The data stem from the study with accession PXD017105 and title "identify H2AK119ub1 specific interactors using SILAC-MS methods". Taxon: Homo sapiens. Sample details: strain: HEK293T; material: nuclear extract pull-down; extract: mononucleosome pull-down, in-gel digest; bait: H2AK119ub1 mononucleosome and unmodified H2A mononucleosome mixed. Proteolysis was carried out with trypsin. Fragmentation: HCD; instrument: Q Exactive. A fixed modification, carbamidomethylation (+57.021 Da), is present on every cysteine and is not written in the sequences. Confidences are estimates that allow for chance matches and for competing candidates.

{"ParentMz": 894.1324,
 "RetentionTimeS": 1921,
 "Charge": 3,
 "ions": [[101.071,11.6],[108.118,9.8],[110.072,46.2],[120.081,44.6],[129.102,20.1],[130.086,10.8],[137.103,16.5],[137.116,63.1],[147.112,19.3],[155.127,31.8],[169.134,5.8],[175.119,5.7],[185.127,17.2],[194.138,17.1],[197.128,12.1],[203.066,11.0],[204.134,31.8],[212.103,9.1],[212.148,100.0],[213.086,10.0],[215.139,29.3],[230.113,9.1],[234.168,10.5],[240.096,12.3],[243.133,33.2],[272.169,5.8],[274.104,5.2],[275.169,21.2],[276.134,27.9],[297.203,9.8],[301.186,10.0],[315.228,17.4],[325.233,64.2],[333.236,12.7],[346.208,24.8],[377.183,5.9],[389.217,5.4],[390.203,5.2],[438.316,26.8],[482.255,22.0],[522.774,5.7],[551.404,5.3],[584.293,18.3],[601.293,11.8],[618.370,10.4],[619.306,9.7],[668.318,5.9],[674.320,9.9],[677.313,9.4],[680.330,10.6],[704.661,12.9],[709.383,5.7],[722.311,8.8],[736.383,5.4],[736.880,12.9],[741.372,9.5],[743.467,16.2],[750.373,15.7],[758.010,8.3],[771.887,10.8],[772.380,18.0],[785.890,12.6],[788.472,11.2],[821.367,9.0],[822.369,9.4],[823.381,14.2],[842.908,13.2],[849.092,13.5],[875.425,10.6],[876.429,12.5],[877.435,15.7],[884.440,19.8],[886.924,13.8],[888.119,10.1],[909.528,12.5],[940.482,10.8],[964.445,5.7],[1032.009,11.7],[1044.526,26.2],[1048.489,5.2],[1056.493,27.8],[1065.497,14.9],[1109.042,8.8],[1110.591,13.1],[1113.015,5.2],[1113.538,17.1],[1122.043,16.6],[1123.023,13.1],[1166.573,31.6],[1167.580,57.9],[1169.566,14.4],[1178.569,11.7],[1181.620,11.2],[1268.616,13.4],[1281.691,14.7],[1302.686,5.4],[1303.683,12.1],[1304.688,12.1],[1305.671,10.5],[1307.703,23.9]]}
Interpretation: K(+8)PVGEVHSQFSTGHANSPCTIIIGK(+8) (prob. 99%)
Modifications: a heavy SILAC label on K1 and a heavy SILAC label on K25
Calculated monoisotopic mass: 2679.3774 Da
Mass error: -0.7 ppm
Bond coverage: 13 of 24
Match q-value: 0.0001
Taxon: Homo sapiens
Residues whose order the peaks leave open: K1-P2, G4-V6, H7-T12, G13-H14, P18-T20
Peak identities: 212.148: y2 | 325.233: y3 | 137.116: y1-H2O | 110.072: H immonium | 120.081: F immonium | 155.127: y1 | 1056.493: b20-H2O++ | 438.316: y4 | 315.228: b3-H2O | 194.138: y2-H2O | 1113.538: b21-NH3++ | 1122.043: b21++ | 750.373: b14++ | 877.435: b17-H2O++ | 1065.497: b20++ | 1169.566: b22-H2O++ | 842.908: b16++ | 1110.591: y10 | 333.236: b3 | 785.890: b15++ | 909.528: y8 | 1178.569: b22++ | 1032.009: y19++ | 101.071: Q immonium | 1305.671: b12 | 234.168: b2 | 618.370: b6 | 888.119: precursor-H2O+++ | 741.372: b14-H2O++ | 551.404: y5 | 1113.015: b21-H2O++